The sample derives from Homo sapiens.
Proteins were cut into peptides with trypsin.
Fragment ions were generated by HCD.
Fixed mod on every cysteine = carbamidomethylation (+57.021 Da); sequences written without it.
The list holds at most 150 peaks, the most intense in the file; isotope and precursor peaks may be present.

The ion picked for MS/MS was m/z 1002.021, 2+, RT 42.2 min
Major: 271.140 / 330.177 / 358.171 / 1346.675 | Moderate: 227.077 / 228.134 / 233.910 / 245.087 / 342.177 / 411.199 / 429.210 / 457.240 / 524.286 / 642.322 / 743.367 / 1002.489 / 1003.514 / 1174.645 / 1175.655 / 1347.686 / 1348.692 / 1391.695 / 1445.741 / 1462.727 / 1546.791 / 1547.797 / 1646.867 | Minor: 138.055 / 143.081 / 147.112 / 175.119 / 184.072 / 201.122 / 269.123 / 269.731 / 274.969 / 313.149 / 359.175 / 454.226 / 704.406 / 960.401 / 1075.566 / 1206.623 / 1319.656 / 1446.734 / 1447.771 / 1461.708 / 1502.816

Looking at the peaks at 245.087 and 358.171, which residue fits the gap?
The gap equals 113.084 and corresponds to leucine or isoleucine (L/I), which has a residue mass of 113.084.

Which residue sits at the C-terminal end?
Arginine [R].

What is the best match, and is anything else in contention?
1) [Carbamyl]-SNIVTVGDVEEINKTVSR - 0.99

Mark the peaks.
mz,ion
175.119,y1
201.122,internal VT
227.077,b2-18
228.134,internal NI
245.087,b2
330.177,a3
358.171,b3
359.175,b3 13C
457.240,b4
704.406,y6
1075.566,y9
1174.645,y10
1175.655,y10 13C
1346.675,y12
1347.686,y12 13C
1348.692,y12 13C2
1445.741,y13
1446.734,y13 13C
1546.791,y14
1547.797,y14 13C

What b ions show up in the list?
b2, b3 and b4.

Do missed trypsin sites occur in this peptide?
Cleavage was missed after K14, for a total of 1.